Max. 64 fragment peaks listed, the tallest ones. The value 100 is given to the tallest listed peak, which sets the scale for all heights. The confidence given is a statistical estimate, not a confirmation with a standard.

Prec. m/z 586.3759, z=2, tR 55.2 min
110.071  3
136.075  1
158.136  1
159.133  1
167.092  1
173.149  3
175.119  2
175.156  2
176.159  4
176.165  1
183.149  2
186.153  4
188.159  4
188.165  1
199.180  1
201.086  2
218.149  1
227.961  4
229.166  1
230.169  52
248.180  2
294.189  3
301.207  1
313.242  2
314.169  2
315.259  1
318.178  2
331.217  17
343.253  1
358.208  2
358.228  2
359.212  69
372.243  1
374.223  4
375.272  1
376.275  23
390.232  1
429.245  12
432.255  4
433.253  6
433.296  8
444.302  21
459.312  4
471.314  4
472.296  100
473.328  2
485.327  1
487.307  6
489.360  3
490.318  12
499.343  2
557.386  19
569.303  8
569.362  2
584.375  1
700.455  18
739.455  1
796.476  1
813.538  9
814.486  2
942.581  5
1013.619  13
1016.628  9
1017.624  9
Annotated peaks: whole tag (230.17) | y4 2+ (294.19) | a1 (331.22) | b1 (359.21) | y1 (376.28) | y2 (433.30) | a2 (444.30) | b2 (472.30) | y3 (490.32) | a3 (557.39) | y4-H2O (569.36) | y5 (700.46) | b5 (739.46) | b6 (796.48) | y6 (813.54)
Best candidate: (tmt)-ELIPGGK(tmt)
Assignment confidence: 0.99
Mass error: -0.5 ppm
Matched intensity: 70%
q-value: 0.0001
Neutral mass: 1170.737 Da
Order not fixed by the main ion series: none

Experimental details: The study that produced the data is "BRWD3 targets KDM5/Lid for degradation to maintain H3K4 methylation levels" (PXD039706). This sample is of Drosophila melanogaster origin. The proteins were cleaved with trypsin. The peptide ions were fragmented by HCD; the mass spectrometer was Orbitrap Fusion.